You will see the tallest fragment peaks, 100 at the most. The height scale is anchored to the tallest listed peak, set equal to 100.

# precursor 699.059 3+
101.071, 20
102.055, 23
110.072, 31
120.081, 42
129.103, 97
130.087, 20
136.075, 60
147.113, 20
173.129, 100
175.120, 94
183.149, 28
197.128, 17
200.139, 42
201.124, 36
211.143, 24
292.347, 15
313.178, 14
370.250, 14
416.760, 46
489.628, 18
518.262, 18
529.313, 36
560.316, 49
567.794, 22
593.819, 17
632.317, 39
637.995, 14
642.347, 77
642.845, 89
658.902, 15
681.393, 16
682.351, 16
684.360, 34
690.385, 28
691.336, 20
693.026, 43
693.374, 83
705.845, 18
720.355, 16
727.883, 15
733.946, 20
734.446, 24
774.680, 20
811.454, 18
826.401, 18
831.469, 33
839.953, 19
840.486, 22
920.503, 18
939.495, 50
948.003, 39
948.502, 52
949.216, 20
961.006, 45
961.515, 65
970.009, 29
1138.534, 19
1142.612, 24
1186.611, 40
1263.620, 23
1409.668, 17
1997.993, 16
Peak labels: 175.120 is y1 +R; 416.760 is y7 2+; 733.946 is y12 2+; 948.003 is y16 2+; 201.124 is b2 +TV; 518.262 is b9 2+; 567.794 is b10 2+ +V; 1263.620 is b11 +E; 632.317 is b11 2+; 705.845 is b12 2+ +F; 961.006 is b17 2+; 831.469 is y14-NH3 2+; 939.495 is y16-NH3 2+; 173.129 is a2; 693.374 is precursor-NH3 3+; 102.055 is imm. E; 110.072 is imm. H; 120.081 is imm. F; 734.446 is y12 2+ isotope; 948.502 is y16 2+ isotope; 961.515 is b17 2+ isotope
Proposed peptides:
  TVSEPDRHLVEFAGLLRR [0.90]
Modified residues: none; Elemental formula: C92H151N29O27; Monoisotopic mass: 2094.1334 Da; Explained intensity: 44%; Protein's organism: Acididesulfobacillus acetoxydans; Order taken from the database: T1-V2, S3-D6, R7-L9, A13-R17

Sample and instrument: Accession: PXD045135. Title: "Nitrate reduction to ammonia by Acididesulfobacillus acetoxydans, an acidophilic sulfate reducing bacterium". Sample: Acididesulfobacillus acetoxydans. Sample details: strain: DSM 29876; material: cells; medium: anoxic basal medium with glycerol and yeast extract; time: mid-exponential phase; treatment: nitrate as electron acceptor (20 mM nitrate). Proteins were digested with trypsin. The instrument was Orbitrap Exploris 480, and the fragmentation method was HCD.